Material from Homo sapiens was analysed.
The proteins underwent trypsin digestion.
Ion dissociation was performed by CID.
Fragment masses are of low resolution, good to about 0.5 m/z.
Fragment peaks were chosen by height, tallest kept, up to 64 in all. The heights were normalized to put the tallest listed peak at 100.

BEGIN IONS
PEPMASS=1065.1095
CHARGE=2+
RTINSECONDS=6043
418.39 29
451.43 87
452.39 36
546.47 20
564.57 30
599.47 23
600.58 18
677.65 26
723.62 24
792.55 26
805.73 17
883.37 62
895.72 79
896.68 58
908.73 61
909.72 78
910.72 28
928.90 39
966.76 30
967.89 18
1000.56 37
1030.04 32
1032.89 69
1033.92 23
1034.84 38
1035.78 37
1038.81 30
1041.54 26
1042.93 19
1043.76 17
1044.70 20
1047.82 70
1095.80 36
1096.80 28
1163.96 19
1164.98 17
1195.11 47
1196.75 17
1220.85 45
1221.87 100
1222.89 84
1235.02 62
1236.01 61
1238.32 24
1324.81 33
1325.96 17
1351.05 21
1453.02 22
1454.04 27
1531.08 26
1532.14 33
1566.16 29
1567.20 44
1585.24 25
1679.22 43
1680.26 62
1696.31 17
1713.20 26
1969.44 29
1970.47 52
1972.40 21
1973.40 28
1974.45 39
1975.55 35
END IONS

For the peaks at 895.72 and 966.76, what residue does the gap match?
Gap: 71.04 | Match: alanine (A) | Residue mass: 71.04

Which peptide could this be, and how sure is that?
(tmtpro)-IQSFDAETQQLLK(tmtpro)
Conf.: 0.99
Could also be: none in contention

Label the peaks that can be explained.
b1 (418.39) | y1 (451.43) | y1 isotope (452.39) | b2 (546.47) | y2 (564.57) | y3 (677.65) | y11 2+ (792.55) | y4 (805.73) | b5 (895.72) | b5 isotope (896.68) | b6 (966.76) | b6 isotope (967.89) | y6 (1034.84) | b7 (1095.80) | b7 isotope (1096.80) | y7 (1163.96) | y7 isotope (1164.98) | b8 (1196.75) | y8 (1235.02) | b9 (1324.81) | b9 isotope (1325.96) | b10 (1453.02) | b11 (1566.16) | b12 (1679.22)

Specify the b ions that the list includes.
b1, b2, b5, b6, b7, b8, b9, b10, b11 and b12.

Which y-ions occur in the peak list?
y1, y2, y3, y4, y6, y7, y8 and y11.

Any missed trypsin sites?
Missed sites: 0.